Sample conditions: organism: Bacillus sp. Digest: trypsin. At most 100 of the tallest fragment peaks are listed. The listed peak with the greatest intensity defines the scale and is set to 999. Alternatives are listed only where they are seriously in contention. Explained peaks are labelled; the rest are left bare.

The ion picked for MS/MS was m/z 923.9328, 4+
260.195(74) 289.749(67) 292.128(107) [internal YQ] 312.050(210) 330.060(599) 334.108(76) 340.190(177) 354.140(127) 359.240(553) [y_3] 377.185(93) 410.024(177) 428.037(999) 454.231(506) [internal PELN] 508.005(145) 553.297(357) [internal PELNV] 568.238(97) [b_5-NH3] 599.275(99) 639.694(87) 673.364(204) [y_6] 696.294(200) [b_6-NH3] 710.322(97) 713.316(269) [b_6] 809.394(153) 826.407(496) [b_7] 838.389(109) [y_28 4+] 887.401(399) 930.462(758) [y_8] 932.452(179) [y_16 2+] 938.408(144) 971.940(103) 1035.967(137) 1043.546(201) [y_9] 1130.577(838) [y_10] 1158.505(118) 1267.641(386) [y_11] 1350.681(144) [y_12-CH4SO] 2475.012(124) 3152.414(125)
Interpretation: VQDQNQIPELNVYQC[Carbamidomethyl]GTYQM[Oxidation]HSLQEAQDIAR (strong, 90%)
Mods: carbamidomethylation on C15 and oxidation on M20
Molecular formula: C155H242N46O55S2
Theoretical neutral mass: 3691.6995 Da
Matched intensity: 56%
Cleavages seen: 10 of 30
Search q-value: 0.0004
Observed mass: 3691.702 Da